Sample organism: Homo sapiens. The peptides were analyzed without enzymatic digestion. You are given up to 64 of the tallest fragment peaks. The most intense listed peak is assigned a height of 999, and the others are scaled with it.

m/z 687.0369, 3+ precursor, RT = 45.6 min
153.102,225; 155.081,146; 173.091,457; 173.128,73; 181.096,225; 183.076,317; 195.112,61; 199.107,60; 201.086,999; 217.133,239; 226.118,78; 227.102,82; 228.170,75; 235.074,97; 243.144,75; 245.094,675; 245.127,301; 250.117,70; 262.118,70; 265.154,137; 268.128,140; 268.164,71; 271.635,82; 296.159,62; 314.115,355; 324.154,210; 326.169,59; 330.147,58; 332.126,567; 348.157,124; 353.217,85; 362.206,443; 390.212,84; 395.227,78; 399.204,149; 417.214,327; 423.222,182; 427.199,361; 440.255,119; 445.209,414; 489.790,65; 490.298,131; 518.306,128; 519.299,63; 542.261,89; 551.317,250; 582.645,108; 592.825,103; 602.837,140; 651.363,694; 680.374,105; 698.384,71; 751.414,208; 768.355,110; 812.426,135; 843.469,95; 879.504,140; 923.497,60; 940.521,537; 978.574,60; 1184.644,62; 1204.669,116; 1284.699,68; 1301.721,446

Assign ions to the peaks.
173.09 → a2
183.08 → b2-H2O
201.09 → b2
265.15 → y2
296.16 → b3-H2O
314.12 → internal PM(+15.99)S-H2O
324.15 → internal PPE
326.17 → internal PEV
330.15 → internal M(+15.99)SI-H2O
332.13 → internal PM(+15.99)S
348.16 → internal M(+15.99)SI
362.21 → y3
390.21 → internal KFN
395.23 → internal SIPP
423.22 → internal PPEV
440.26 → y7^2+
445.21 → internal IPM(+15.99)S
489.79 → y8^2+
490.30 → y4
518.31 → internal KFNK
542.26 → internal PM(+15.99)SIP
551.32 → internal PPEVK
582.65 → y15^3+
602.84 → y10^2+
651.36 → y11^2+
698.38 → internal PPEVKF
751.41 → y6
879.50 → y7
978.57 → y8
1204.67 → y10
1284.70 → y11-NH3
1301.72 → y11

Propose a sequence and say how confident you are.
EAIPM(+15.99)SIPPEVKFNKPFV (very high, 99%)